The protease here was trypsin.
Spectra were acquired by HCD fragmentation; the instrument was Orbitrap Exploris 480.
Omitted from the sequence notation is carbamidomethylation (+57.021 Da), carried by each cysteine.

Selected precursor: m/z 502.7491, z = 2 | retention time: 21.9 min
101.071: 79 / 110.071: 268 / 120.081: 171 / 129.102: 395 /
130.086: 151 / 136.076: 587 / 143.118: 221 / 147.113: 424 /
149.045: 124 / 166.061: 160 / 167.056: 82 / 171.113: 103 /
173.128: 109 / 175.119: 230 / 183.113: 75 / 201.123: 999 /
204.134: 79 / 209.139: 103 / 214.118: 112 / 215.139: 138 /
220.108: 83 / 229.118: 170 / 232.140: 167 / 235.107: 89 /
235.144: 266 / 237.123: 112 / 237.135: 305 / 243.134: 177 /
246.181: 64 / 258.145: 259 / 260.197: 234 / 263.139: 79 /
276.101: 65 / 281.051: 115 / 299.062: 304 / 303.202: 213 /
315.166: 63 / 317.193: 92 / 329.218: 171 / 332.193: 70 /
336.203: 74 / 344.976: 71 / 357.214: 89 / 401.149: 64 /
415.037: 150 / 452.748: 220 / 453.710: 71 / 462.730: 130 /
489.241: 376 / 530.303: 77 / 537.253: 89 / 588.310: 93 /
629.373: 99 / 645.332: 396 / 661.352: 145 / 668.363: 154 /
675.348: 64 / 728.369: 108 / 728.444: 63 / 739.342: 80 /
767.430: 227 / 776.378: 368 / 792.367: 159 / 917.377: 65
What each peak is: 147.113 y1+ | 204.134 y2+ | 332.193 y3+ | 661.352 y6+ | 776.378 y7+ | 229.118 b2+ | 129.102 y1-H2O+ | 130.086 y1-NH3+ | 315.166 y3-NH3+ | 201.123 a2+ | 101.071 immonium Q
Possible identities:
#1 DLDTDIQGK | 0.99
Theoretical neutral mass: 1003.4822 Da
Error: +1.4 ppm
Backbone bonds with an ion: 5 of 8
Observed mass: 1003.484 Da